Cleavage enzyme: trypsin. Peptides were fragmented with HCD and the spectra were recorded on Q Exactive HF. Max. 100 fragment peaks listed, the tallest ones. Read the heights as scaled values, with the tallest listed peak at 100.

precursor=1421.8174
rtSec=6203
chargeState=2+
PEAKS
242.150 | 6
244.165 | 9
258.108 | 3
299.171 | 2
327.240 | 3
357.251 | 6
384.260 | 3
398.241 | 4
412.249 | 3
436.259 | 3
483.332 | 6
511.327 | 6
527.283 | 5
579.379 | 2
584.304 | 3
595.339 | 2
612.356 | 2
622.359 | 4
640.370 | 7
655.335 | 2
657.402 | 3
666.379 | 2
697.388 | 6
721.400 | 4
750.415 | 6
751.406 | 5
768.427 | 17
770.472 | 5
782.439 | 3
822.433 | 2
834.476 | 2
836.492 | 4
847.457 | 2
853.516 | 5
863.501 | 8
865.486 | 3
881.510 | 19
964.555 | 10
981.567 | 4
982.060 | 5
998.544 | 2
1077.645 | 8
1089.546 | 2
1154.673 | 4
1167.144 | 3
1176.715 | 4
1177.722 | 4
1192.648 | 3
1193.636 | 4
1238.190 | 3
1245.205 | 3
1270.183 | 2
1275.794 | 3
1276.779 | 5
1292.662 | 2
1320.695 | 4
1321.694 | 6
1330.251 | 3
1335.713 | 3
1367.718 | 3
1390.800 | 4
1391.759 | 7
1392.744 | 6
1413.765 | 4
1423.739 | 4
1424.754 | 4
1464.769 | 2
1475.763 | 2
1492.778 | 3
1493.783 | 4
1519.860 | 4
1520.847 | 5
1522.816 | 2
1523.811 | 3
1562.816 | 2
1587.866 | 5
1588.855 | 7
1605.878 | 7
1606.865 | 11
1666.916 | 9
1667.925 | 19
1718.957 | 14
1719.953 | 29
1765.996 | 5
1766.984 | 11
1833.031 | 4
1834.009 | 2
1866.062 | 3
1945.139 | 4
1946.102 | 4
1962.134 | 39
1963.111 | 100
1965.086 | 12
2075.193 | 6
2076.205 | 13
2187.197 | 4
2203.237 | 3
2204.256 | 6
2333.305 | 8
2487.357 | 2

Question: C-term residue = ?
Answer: K = lysine.

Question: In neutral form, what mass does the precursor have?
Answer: Neutral mass: 2841.620 Da; formula: (m/z − 1.00728) × 2.

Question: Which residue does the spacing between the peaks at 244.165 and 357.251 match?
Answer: Between the peaks lies a gap of 113.086, matching leucine or isoleucine (L/I), for which the residue mass is 113.084.

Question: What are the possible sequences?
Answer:
- ALGLGVEQLPVVFEDVVLH(+57.02)QATILPK (prob. 90%)

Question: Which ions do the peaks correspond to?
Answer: 242.150: b3; 244.165: y2; 357.251: y3; 384.260: a5; 412.249: b5; 483.332: a6; 511.327: b6; 622.359: b7-H2O; 640.370: b7; 750.415: b8-H2O; 751.406: b8-NH3; 768.427: b8; 770.472: y7; 853.516: a9; 863.501: b9-H2O; 881.510: b9; 964.555: y8; 981.567: y17^2; 1077.645: b11; 1176.715: b12; 1177.722: b12 M+1; 1275.794: y11; 1390.800: y12; 1519.860: y13; 1666.916: b16; 1765.996: b17; 1962.134: y17; 2075.193: y18; 2076.205: y18 M+1; 2203.237: y19; 2204.256: y19 M+1

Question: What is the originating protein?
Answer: Fatty acid synthase (FASN, P49327), residues 902 to 927.

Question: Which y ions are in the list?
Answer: y2, y3, y7, y8, y11, y12, y13, y17, y18 and y19.